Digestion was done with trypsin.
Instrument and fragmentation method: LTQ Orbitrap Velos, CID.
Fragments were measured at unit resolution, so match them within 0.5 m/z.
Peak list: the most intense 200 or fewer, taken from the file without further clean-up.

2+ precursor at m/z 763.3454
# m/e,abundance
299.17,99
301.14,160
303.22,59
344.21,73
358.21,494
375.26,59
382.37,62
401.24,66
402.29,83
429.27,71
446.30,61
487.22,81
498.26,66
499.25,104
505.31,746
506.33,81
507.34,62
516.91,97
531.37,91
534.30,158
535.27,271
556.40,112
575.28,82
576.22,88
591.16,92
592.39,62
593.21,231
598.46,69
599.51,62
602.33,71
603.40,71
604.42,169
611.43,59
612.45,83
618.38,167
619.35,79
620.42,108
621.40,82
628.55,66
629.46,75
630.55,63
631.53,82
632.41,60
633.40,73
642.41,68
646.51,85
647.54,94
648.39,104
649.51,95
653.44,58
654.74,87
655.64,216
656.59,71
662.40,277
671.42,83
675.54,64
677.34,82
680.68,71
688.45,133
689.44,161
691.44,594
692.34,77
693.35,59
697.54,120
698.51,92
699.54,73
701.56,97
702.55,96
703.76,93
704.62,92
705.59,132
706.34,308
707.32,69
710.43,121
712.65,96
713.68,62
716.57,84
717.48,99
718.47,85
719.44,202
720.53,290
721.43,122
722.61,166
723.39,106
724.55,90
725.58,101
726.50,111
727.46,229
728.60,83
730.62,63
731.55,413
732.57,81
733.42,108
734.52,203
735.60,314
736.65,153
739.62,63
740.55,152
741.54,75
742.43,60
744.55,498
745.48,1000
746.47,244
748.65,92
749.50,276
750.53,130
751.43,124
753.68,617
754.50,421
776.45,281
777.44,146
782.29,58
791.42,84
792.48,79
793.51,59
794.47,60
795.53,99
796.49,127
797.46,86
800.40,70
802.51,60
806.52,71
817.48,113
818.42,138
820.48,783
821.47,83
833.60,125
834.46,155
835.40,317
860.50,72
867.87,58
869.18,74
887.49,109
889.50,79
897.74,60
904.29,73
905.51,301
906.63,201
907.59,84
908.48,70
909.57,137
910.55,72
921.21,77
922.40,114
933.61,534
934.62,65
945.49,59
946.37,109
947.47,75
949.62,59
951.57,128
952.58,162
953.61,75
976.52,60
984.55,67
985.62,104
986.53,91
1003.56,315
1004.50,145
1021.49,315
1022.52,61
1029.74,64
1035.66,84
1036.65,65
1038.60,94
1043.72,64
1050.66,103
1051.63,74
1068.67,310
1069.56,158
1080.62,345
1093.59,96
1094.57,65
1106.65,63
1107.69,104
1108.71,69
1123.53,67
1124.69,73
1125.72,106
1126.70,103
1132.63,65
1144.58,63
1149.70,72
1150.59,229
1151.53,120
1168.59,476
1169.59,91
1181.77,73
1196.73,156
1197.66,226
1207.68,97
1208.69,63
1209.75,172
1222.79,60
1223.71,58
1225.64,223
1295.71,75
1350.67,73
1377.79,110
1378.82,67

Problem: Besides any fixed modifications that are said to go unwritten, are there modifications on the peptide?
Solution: Yes, as follows: oxidation on M5.

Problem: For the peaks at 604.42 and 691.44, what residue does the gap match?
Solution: The interval measures 87.02 and matches serine (S), residue mass 87.03.

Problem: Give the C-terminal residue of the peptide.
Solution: Lysine (K).

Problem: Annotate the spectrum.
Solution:
- 299.17: b3-H2O
- 358.21: y4
- 429.27: b4-NH3
- 446.30: b4
- 505.31: y5
- 506.33: y5 isotope
- 575.28: b5-H2O
- 576.22: b5-NH3
- 593.21: b5
- 604.42: y6
- 691.44: y7
- 692.34: y7 isotope
- 706.34: b6
- 707.32: b6 isotope
- 802.51: y8-H2O
- 820.48: y8
- 821.47: y8 isotope
- 835.40: b7
- 922.40: b8
- 933.61: y9
- 934.62: y9 isotope
- 1021.49: b9
- 1022.52: b9 isotope
- 1080.62: y10
- 1150.59: b10-H2O
- 1168.59: b10
- 1169.59: b10 isotope
- 1209.75: y11
- 1225.64: b11

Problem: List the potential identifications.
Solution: DSNEM(ox)IESVFGPGK
Confidence: almost certain, 99%

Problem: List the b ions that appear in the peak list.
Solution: b4, b5, b6, b7, b8, b9, b10 and b11.

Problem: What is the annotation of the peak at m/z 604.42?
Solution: The peak at m/z 604.42 comes from y6, that is, the last 6 residues (VFGPGK), charge 1+.

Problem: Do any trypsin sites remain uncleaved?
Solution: None present.